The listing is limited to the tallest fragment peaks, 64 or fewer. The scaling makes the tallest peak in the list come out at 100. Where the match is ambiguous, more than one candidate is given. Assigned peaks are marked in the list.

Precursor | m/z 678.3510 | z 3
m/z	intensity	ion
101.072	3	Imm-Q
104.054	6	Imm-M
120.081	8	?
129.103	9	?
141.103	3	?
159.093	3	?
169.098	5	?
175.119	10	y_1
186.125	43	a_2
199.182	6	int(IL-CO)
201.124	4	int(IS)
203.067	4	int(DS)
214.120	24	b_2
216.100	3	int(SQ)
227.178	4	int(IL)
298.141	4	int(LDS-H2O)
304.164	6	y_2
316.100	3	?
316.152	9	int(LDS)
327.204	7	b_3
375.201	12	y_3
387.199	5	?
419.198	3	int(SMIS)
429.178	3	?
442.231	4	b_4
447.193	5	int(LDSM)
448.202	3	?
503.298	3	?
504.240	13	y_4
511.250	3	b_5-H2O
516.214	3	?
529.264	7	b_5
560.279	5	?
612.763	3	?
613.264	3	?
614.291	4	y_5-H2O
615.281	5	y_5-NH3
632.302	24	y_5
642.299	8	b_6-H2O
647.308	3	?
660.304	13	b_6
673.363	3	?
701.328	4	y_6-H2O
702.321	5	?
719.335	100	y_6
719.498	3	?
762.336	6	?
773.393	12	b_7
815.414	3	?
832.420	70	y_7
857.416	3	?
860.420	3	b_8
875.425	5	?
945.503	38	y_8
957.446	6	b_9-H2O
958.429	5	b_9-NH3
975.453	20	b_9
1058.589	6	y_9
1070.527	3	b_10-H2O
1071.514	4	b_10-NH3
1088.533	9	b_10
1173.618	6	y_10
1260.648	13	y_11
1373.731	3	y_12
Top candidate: NVLDSMISDILISQEAER
Confidence: secure, 99%
Modified residues: none
Elemental formula: C85H145N23O32S
Precursor mass error: +8.1 ppm
Matched intensity: 86%
Residues whose order the peaks leave open: N1-V2

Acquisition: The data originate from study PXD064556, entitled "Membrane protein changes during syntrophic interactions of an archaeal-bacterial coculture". The study covers Nitratidesulfovibrio vulgaris str. Hildenborough and Methanococcus maripaludis S2. Sample conditions: material: whole cells; medium: CCMA medium, anaerobic, 37 °C; time: stationary phase. The digestion used trypsin. The instrument was Orbitrap Exploris 480, and the fragmentation method was HCD.